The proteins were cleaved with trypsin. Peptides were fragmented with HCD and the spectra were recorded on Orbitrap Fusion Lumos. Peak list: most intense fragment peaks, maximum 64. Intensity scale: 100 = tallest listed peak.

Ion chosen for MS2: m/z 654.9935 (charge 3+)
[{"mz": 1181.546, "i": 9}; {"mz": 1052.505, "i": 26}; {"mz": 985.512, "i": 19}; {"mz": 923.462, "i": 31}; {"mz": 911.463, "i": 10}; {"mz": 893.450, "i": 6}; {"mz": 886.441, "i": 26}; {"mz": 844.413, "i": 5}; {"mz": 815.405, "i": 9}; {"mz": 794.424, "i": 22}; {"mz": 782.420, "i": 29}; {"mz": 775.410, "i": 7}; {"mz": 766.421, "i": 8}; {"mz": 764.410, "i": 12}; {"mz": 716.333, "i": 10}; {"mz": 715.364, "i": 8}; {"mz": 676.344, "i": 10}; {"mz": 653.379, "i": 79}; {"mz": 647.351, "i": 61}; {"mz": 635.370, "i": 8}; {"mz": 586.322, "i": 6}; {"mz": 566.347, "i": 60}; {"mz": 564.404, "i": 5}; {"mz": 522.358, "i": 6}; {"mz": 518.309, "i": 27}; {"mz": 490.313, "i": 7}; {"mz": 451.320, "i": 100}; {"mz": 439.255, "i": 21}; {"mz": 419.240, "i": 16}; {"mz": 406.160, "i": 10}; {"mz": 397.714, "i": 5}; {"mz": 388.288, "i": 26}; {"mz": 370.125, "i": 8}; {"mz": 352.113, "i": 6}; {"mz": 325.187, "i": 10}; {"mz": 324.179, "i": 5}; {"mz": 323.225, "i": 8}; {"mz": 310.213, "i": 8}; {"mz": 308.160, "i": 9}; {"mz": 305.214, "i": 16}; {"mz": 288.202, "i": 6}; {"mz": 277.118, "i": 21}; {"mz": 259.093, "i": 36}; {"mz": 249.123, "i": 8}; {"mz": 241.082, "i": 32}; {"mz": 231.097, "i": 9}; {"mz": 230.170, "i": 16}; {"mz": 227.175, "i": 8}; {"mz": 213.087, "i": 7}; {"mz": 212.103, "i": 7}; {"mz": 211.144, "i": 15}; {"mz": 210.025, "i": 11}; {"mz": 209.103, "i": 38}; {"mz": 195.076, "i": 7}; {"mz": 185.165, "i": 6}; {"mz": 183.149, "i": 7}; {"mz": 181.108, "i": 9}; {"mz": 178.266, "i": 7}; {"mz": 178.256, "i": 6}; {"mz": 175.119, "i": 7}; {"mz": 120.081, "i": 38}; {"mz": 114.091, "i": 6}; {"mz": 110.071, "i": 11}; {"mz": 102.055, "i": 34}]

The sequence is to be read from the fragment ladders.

The precursor appears at m/z 654.9935 with charge 3+; its neutral mass is 1961.959 Da.

The y-ion series, read from the C-terminus, with a start of 19.018 (water plus a proton):
y1 451.320: +432.302 = K(+304.21)
y2 566.347: +115.027 = D
y3 653.379: +87.032 = S
y4 782.420: +129.041 = E
y5 911.463: +129.043 = E
Interval from the last y ion to the full peptide (MH+): 1051.50 = residues left unassigned

b series | from N-terminus | start H+ (1.007):
b2 209.103: +208.096 = perhaps A + H (order unknown)
b4 419.240: +210.137 = perhaps L/I + P (order unknown)
b5 518.309: +99.069 = V
b6 647.351: +129.042 = E
b7 794.424: +147.073 = F
b8 923.462: +129.038 = E
b9 1052.505: +129.043 = E
b10 1181.546: +129.041 = E

Putting the steps together: <gap 208.096><gap 210.137>VEFEEEESDK(tmtpro). This is not a full sequence.

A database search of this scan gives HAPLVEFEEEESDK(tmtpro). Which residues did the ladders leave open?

Gap 208.096 -> HA (208.096)
Gap 210.137 -> PL (210.137)
The peptide's calculated mass is 1961.954 Da.

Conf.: confident
Ion assignments: 102.055: immonium E; 110.071: immonium H; 120.081: immonium F; 181.108: a2; 183.149: int(PL-CO); 209.103: b2; 211.144: int(PL); 231.097: int(EE-CO); 241.082: int(EE-H2O); 249.123: int(EF-CO); 259.093: int(EE); 277.118: int(EF); 305.214: whole tag; 310.213: int(PLV); 324.179: b6^2; 397.714: b7^2; 406.160: int(EFE); 419.240: b4; 439.255: int(PLVE); 451.320: y1; 490.313: a5; 518.309: b5; 566.347: y2; 586.322: int(PLVEF); 635.370: y3-H2O; 647.351: b6; 653.379: y3; 715.364: int(PLVEFE); 764.410: y4-H2O; 766.421: a7; 782.420: y4; 794.424: b7; 893.450: y5-H2O; 911.463: y5; 923.462: b8; 1052.505: b9; 1181.546: b10